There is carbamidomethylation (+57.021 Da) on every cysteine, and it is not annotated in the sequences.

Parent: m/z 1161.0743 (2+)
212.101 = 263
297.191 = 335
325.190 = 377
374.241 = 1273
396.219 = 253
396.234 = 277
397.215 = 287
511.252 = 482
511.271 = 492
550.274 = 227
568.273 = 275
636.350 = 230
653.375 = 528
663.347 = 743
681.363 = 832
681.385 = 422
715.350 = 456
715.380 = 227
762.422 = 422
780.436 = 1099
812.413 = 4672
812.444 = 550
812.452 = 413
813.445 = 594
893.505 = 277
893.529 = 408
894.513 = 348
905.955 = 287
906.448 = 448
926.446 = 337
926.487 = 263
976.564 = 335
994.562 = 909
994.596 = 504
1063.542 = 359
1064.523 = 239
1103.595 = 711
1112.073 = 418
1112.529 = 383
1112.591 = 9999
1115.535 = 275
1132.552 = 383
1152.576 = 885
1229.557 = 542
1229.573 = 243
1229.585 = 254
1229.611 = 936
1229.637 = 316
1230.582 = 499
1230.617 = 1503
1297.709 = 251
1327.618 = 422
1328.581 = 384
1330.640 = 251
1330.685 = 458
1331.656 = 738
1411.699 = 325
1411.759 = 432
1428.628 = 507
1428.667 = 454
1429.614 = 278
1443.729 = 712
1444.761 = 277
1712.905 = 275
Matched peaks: {"y4+": 374.241, "y7+ +PED": 715.350, "y8+ +P": 812.413, "y9+ +N": 926.446, "y13+": 1428.628, "y17++": 905.955, "y22++": 1132.552, "b3+ +GGP": 212.101, "b4+ +L": 325.190, "b5+ +A": 396.219, "b6+ +D": 511.252, "b7+ +G": 568.273, "b8+ +I": 681.363, "b9+ +V": 780.436, "b10+ +I": 893.505, "b11+ +T": 994.562, "y12-H3PO4+": 1229.585, "y13-H3PO4+": 1330.640, "y14-H3PO4+": 1443.729, "y17-H3PO4+": 1712.905, "b8-H2O+": 663.347, "b9-H2O+": 762.422, "b11-H2O+": 976.564, "b14-H3PO4+": 1297.709, "b15-H3PO4+": 1411.759, "a4+": 297.191, "precursor-H3PO4++": 1112.073}
Best candidate: GGPLADGIVITPS(ph)HNPPEDGGIK
Posterior probability: 0.90
Not ruled out: GGPLADGIVIT(ph)PSHNPPEDGGIK (0.10)
Formula: C98H158N27O36P | Monoisotopic mass: 2320.1100 Da | Share of listed intensity explained: 39% | From protein: Phosphoglucomutase (pgm, P36938) | Protein positions: 134-156 | Protein's organism: Escherichia coli | Neutral mass: 2320.134 Da

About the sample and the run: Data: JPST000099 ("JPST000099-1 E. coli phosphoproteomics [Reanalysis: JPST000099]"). Species sampled: Escherichia coli. Conditions of this sample: extract: phosphopeptide enrichment. enzyme=trypsin. Measured on TripleTOF 5600.